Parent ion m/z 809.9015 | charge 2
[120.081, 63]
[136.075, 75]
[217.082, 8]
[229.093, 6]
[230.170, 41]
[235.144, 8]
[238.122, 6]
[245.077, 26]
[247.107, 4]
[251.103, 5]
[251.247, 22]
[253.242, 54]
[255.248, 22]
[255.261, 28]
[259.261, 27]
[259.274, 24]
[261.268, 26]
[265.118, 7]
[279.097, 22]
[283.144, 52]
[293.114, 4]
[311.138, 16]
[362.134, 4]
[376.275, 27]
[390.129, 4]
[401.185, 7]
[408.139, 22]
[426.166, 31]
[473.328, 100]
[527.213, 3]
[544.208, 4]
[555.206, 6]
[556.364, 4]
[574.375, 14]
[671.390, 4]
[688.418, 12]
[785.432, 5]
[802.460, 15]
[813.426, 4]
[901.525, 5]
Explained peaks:
376.275 y1 +K(tmt)
473.328 y2 +P
574.375 y3 +T
688.418 y4 +N
802.460 y5 +N
901.525 y6 +V
311.138 b2 +FY
426.166 b3 +D
555.206 b4 +E
556.364 y3-18
671.390 y4-17
785.432 y5-17
283.144 a2
527.213 a4
217.082 internal DE-28
229.093 internal NN
245.077 internal DE
251.103 internal YD-28
265.118 internal EY-28
279.097 internal YD
293.114 internal EY
390.129 internal YDE-18
408.139 internal YDE
120.081 imm F
136.075 imm Y
230.170 intact tag
Call: FYDEYVNNTPK(tmt)
P(correct): 99%
Mods: a TMT 6/10/11-plex tag on K11 | Elemental formula: C72[13C]4H108N15[15N]O23 | Calculated mass: 1617.7878 Da | Error: +0.4 ppm | Explained intensity: 71% | From protein: Dolichyl-diphosphooligosaccharide--protein glycosyltransferase subunit DAD1 (MGAL_10B033149, A0A8B6BL12) | Residues: 12-22 | Precursor neutral mass: 1617.788 Da

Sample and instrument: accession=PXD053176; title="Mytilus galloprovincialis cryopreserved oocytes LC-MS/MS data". Organism(s): Mytilus galloprovincialis. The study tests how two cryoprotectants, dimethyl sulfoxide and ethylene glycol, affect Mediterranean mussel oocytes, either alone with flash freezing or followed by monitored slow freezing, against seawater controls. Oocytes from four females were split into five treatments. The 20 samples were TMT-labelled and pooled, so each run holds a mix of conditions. Sample details: material: oocytes; multiplexed conditions: seawater control, DMSO 1.5 M, ethylene glycol 1.5 M, each cryoprotectant with flash freezing or monitored slow freezing; fraction: 3. Protein digestion was performed with trypsin. Measurements were performed with LTQ Orbitrap Elite as the instrument.